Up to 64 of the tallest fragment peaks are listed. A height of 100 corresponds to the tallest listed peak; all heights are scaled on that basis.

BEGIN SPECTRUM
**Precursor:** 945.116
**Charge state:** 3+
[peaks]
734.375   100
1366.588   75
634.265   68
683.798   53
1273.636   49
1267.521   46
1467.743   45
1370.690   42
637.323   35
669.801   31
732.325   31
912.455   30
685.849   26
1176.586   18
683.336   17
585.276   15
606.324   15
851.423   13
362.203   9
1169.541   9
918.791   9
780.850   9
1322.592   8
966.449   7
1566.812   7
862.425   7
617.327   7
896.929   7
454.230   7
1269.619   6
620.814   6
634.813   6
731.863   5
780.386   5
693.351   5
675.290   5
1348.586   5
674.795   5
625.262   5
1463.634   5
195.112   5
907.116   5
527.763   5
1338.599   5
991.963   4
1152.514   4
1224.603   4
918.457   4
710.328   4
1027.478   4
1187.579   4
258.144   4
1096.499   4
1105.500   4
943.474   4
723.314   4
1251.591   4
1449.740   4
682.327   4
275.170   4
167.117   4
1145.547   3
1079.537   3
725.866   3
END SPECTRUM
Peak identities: 167.117 (internal PP-CO), 195.112 (internal PP), 258.144 (y2-NH3), 275.170 (y2), 362.203 (y3), 454.230 (b7-H3PO4++), 527.763 (b8-H3PO4++), 585.276 (b9-H3PO4++), 606.324 (y5), 617.327 (internal PPPPID), 625.262 (b9-H2O++), 634.265 (b9++), 634.813 (b10-H3PO4++), 637.323 (y12++), 674.795 (b10-H2O++), 675.290 (b10-NH3++), 682.327 (b5), 683.336 (b11-H3PO4++), 683.798 (b10++), 685.849 (y13++), 693.351 (y6), 723.314 (b11-H2O++), 725.866 (y14-NH3++), 731.863 (b12-H3PO4++), 732.325 (b11++), 734.375 (y14++), 780.386 (y7), 780.850 (b12++), 851.423 (y8), 912.455 (parent-H3PO4+++), 966.449 (y9), 991.963 (b16++), 1027.478 (b17++), 1079.537 (y10), 1105.500 (b19-H2O++), 1145.547 (y20-H2O++), 1169.541 (b9-H3PO4), 1176.586 (y11), 1187.579 (b21-H3PO4++), 1267.521 (b9), 1273.636 (y12), 1338.599 (a10), 1348.586 (b10-H2O), 1366.588 (b10), 1370.690 (y13), 1449.740 (y14-H2O), 1463.634 (b11), 1467.743 (y14), 1566.812 (y15)
Putative peptide: FNTYRRS[+79.9663]FDVPPPPIDASSPFSQK (prob. 0.95)
Modified residues: phosphorylation on S7 | Elemental formula: C126H186N33O40P | Bonds covered: 14 of 23 | Neutral mass: 2832.326 Da | Order not fixed by the main ion series: F1-R5, R6-D9, P20-F21, Q23-K24

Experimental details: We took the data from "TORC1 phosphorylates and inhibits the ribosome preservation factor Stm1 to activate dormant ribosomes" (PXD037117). Species in the dataset: Saccharomyces cerevisiae and Homo sapiens. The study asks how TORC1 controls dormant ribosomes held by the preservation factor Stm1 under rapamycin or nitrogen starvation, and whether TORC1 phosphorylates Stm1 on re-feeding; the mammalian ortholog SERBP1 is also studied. Recorded for this sample: extract: phosphopeptides (Fe(III)-IMAC enrichment). Instrument for these spectra: Orbitrap Fusion Lumos.